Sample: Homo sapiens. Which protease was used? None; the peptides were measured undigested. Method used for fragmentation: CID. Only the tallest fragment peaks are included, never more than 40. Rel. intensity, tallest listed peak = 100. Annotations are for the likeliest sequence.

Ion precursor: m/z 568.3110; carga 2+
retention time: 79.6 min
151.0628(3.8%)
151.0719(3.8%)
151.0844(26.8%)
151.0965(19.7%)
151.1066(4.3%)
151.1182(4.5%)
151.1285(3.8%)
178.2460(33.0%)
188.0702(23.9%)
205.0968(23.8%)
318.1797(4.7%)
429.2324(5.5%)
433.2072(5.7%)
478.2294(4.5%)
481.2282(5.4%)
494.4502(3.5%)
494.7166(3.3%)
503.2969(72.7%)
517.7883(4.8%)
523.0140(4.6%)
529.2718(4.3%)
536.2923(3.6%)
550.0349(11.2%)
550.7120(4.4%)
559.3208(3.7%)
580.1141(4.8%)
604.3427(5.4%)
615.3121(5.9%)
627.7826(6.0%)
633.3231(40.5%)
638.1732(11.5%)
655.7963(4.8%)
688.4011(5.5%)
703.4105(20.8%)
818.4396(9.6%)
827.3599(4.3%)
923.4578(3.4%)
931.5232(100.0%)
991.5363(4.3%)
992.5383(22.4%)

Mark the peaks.
y1 205.0968, y2 318.1797, y3 433.2072, y5 633.3231, b5 503.2969, b6 604.3427, b7 703.4105, b8 818.4396, b9 931.5232, y5-H2O 615.3121, internal-TVDL 429.2324

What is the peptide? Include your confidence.
KAFGVTVDLW
Probability correct: 99%
Alternatives: none in contention

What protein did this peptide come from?
Inhibitor of nuclear factor kappa-B kinase subunit epsilon (IKBKE, Q14164), residues 196 to 205.

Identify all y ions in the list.
y1, y2, y3 and y5.

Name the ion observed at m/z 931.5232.
m/z 931.5232 represents b9, namely the first 9 residues (KAFGVTVDL), charge 1+.

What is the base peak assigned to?
The identity of the m/z 931.5232 peak is b9: the first 9 residues (KAFGVTVDL), charge 1+.